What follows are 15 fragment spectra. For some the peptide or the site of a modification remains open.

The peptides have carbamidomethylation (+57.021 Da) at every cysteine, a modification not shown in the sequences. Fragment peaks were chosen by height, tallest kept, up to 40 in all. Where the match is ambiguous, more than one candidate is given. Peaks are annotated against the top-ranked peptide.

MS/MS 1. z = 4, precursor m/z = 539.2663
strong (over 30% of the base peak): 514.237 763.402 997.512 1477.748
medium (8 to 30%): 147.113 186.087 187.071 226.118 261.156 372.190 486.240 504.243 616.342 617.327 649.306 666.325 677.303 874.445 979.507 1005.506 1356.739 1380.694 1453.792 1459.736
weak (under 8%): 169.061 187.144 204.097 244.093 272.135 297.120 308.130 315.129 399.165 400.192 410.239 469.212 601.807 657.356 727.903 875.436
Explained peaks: nothing assigned
Call: unknown

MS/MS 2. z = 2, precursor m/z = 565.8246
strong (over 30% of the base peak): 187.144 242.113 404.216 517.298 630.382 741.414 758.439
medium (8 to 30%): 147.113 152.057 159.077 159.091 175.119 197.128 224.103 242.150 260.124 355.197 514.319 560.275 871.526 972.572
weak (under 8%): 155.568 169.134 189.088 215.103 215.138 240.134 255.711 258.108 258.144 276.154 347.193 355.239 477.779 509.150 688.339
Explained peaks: 147.113 -> y1 +K, 276.154 -> y2 +E, 347.193 -> y3 +A, 404.216 -> y4 +G, 517.298 -> y5 +L, 630.382 -> y6 +I, 758.439 -> y7 +Q, 871.526 -> y8 +I, 972.572 -> y9 +T, 159.077 -> b2 +AS, 260.124 -> b3 +T, 258.144 -> y2-H2O, 741.414 -> y7-NH3, 477.779 -> y9-H2O++, 242.113 -> b3-H2O, 355.197 -> b4-H2O, 187.144 -> internal-TI-CO, 189.088 -> internal-ST, 197.128 -> internal-TI-H2O, 215.138 -> internal-TI, 242.150 -> internal-IQ, 258.108 -> internal-GAE
Call: ASTIQILGAEK
ID confidence: confident
Runners-up: none found
Modified residues: none
Species: Caenorhabditis elegans

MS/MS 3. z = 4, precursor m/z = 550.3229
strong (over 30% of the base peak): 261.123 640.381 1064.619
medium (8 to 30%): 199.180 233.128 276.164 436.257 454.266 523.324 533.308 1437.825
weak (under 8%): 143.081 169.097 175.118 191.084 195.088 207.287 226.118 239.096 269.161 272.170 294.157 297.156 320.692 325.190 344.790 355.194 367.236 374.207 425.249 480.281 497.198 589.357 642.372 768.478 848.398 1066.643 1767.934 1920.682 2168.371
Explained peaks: 175.118 -> y1 +R, 272.170 -> y5++, 640.381 -> y6 +P, 320.692 -> y6++, 768.478 -> y7 +K, 1064.619 -> y11, 589.357 -> y12++ +I, 1437.825 -> y14 +PY, 169.097 -> b2 +PA, 367.236 -> b4 +VV, 454.266 -> b5 +S, 436.257 -> b5-H2O, 533.308 -> b6-H2O, 226.118 -> internal-PAG, 233.128 -> internal-PY-CO, 261.123 -> internal-PY, 297.156 -> internal-PAGA, 374.207 -> internal-IPY, 425.249 -> internal-PAGAK
Call: PAVVSPPIPYIPAGAKPPTGLR
ID confidence: fairly confident
Runners-up: none found
Modified residues: none
Species: Caenorhabditis elegans

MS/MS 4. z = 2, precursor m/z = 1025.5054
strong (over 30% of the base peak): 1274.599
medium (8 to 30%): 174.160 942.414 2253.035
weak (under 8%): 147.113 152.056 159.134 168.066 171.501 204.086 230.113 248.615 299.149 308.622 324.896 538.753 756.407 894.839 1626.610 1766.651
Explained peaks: nothing assigned
Call: no reliable match

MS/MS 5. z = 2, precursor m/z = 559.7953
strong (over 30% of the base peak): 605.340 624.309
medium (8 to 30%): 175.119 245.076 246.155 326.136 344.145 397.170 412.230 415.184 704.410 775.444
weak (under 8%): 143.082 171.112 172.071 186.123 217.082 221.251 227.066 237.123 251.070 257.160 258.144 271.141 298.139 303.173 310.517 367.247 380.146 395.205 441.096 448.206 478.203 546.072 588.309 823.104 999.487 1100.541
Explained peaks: 395.205 -> y3 +RGY, 605.340 -> y5 +PI, 303.173 -> y5++, 704.410 -> y6 +V, 775.444 -> y7 +A, 245.076 -> b2 +ED, 344.145 -> b3 +V, 415.184 -> b4 +A, 588.309 -> y5-NH3, 227.066 -> b2-H2O, 326.136 -> b3-H2O, 397.170 -> b4-H2O, 217.082 -> a2, 171.112 -> internal-VA, 367.247 -> internal-PIR
Call: EDVAVPIRGY
ID confidence: confident
Runners-up: none found
Modified residues: none
Species: Caenorhabditis elegans

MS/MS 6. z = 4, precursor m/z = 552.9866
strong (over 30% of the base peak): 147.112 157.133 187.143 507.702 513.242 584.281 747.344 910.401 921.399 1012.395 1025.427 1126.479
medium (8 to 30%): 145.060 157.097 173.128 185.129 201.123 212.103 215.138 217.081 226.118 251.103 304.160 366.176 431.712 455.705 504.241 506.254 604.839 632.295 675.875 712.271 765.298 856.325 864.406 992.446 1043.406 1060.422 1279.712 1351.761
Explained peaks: 147.112 -> y1 +K, 513.242 -> y4 +HND, 584.281 -> y5 +A, 747.344 -> y6 +Y, 910.401 -> y7 +Y, 455.705 -> y7++, 1025.427 -> y8 +D, 1126.479 -> y9 +T, 366.176 -> internal-DLH
Call: GADLHCGESGVTDYYAHNDK
ID confidence: fairly confident
Runners-up: none found
Modified residues: only the fixed ones
Species: Caenorhabditis elegans

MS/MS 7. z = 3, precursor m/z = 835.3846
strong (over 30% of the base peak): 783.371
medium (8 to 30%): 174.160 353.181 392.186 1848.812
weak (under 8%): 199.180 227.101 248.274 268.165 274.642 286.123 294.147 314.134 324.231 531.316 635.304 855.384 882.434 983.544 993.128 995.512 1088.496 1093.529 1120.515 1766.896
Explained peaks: nothing assigned
Call: unidentified

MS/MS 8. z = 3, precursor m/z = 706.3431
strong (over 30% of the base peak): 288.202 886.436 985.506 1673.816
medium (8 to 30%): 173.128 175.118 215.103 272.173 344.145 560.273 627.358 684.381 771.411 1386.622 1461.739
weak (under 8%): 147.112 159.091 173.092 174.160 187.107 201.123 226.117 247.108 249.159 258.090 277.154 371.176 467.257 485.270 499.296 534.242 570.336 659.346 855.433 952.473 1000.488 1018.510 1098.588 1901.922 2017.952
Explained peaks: 175.118 -> y1 +R, 288.202 -> y2 +I, 1461.739 -> y12, 1673.816 -> y14 +PD, 1901.922 -> y16 +EV, 215.103 -> b2 +VD, 344.145 -> b3 +E, 187.107 -> a2
Call: VDEVPDAETRELVEMDIR at M+1
ID confidence: leaning
Runners-up: none found

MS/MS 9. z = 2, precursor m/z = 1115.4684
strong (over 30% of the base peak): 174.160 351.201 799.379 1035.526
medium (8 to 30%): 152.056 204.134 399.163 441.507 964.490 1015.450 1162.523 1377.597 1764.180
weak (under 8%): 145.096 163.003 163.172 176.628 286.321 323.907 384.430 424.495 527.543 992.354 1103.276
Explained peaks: 204.134 -> y2 +GK, 351.201 -> y3 +F, 799.379 -> y7, 1015.450 -> y9 +SE, 1162.523 -> y10 +F, 1377.597 -> y12 +SQ
Call: EFGTEQCSQFSEPGMYFGK at M+1
ID confidence: fairly confident
Runners-up: none found
Modified residues: only the fixed ones

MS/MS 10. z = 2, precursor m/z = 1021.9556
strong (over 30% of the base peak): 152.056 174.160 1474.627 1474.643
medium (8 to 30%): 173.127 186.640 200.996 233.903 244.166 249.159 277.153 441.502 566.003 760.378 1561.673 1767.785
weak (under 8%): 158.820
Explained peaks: 244.166 -> y2 +PK, 1474.643 -> y13, 1561.673 -> y14 +S, 277.153 -> b2 +IY, 249.159 -> a2
Call: IYGFSPENDEMEELGSPK at M+1
ID confidence: tentative
Runners-up: none found

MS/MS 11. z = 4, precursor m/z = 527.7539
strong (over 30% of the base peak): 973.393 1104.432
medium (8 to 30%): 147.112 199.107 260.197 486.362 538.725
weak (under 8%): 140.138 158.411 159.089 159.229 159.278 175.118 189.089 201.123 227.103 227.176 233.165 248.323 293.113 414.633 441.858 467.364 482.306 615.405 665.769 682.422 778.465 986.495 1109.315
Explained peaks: 147.112 -> y1 +K, 260.197 -> y2 +I, 486.362 -> y4 +LL, 615.405 -> y5 +E, 778.465 -> y6 +Y, 973.393 -> b8, 1104.432 -> b9 +M, 665.769 -> b11++ +PE, 199.107 -> internal-PE-CO, 227.103 -> internal-PE, 227.176 -> internal-LL, 293.113 -> internal-EY
Call: NMDRHFN(deam)GMPEYELLIK
ID confidence: leaning
Runners-up: N(deam)MDRHFNGMPEYELLIK [doubtful]
The fragments leave the site open.
Species: Caenorhabditis elegans

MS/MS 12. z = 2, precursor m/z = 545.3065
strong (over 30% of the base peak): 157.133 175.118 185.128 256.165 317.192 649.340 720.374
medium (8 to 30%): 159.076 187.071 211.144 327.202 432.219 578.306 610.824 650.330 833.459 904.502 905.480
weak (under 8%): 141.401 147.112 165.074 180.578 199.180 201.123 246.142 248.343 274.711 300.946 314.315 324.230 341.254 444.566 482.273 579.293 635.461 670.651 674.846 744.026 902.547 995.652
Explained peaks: 175.118 -> y1 +R, 317.192 -> y3 +AA, 578.306 -> y5 +FN, 649.340 -> y6 +A, 720.374 -> y7 +A, 833.459 -> y8 +L, 904.502 -> y9 +A, 185.128 -> b2 +LA, 256.165 -> b3 +A, 157.133 -> a2, 327.202 -> internal-AALA
Call: LAALAAFNAAR at M+1
ID confidence: tentative
Runners-up: LAALAAFN(deam)AAR [doubtful]
A deamidated peptide is hard to tell from a heavier isotope of the unmodified one.

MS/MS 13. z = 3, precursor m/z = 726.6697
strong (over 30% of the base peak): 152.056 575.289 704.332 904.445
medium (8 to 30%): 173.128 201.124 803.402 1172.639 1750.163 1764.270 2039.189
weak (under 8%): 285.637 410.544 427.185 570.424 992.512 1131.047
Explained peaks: 575.289 -> y5, 704.332 -> y6 +E, 803.402 -> y7 +V, 904.445 -> y8 +T, 173.128 -> internal-VT-CO, 201.124 -> internal-VT
Call: SDIN(deam)GGWSVEEVTVEGNQTR
ID confidence: tentative
Runners-up: none found

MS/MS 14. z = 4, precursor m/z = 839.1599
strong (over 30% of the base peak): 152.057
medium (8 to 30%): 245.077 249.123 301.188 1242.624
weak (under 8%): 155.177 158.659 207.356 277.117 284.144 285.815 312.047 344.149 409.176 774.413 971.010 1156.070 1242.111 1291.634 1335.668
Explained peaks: 1242.111 -> y22++, 1291.634 -> y23++ +V, 245.077 -> b2 +ED
Call: EDINNPSVDVDELSRATMLNDAIAHLENQK at M+2
ID confidence: tentative
Runners-up: none found

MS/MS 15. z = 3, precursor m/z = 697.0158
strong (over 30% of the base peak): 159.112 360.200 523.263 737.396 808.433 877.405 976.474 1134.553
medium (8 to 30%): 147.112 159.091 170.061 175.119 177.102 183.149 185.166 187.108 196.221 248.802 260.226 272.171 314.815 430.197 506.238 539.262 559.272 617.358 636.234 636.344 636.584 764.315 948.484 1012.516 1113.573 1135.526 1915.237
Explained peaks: 175.119 -> y1 +R, 360.200 -> y3 +GQ, 523.263 -> y4 +Y, 636.344 -> y5 +I, 737.396 -> y6 +T, 808.433 -> y7 +A, 1012.516 -> y9 +GF, 1113.573 -> y10 +T, 506.238 -> b4, 764.315 -> b6 +ET(fo), 877.405 -> b7 +L, 976.474 -> b8 +V, 539.262 -> b9++ +T, 1134.553 -> b10 +G, 430.197 -> b7-H2O++, 948.484 -> a8
Call: ERYGET(fo)LVTGFATIYGQR
ID confidence: tentative
Runners-up: (fo)-ERYGETLVTGFATIYGQR [doubtful]
The fragments leave the site open.
Species: Caenorhabditis elegans

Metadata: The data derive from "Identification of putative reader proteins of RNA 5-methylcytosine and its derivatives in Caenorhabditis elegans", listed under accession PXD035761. Source organism: Caenorhabditis elegans. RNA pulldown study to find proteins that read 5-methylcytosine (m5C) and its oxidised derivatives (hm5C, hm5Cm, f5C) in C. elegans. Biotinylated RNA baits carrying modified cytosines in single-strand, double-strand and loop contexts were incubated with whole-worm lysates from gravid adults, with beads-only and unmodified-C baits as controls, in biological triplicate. The proteins were cleaved with trypsin. Instrument for these spectra: Q Exactive. Processing: isotope clusters collapsed and converted to charge 1; other peaks left as measured.